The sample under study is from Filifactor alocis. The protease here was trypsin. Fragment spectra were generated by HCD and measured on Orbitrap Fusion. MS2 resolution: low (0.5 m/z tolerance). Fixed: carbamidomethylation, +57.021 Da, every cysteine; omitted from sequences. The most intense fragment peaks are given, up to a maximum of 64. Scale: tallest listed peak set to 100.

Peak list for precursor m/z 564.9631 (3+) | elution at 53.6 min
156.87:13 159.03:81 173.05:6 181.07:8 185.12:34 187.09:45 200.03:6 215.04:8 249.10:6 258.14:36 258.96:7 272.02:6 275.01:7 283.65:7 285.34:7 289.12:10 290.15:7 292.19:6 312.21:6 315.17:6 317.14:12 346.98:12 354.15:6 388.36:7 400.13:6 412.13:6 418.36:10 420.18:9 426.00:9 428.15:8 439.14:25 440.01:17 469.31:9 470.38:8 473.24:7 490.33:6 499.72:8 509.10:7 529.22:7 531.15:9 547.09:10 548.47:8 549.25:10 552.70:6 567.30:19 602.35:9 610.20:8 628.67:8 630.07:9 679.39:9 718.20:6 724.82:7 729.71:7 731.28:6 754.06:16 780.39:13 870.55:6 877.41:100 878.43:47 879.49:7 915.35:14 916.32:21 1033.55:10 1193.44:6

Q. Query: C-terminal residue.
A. K = lysine.

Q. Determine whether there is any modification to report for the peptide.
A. No modifications to list.

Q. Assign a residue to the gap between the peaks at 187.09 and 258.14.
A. The spacing of 71.05 matches alanine (A), whose residue mass is 71.04.

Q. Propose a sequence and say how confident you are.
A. SVALECGVPTIPGHQK
Estimated confidence: 0.99
Also possible: none

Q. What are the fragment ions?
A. 159.03 = a2, 187.09 = b2, 258.14 = b3, 275.01 = y2, 283.65 = y5²⁺, 412.13 = y3, 439.14 = y8²⁺, 469.31 = y4, 549.25 = y5-NH3, 679.39 = y6, 754.06 = y14²⁺, 780.39 = y7, 877.41 = y8, 878.43 = y8 iso1, 1033.55 = y10, 1193.44 = y11

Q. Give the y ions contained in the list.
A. y2, y3, y4, y5, y6, y7, y8, y10, y11 and y14.

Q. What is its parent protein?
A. Pyruvate carboxylase (pyc, D6GSB6), residues 126 to 141.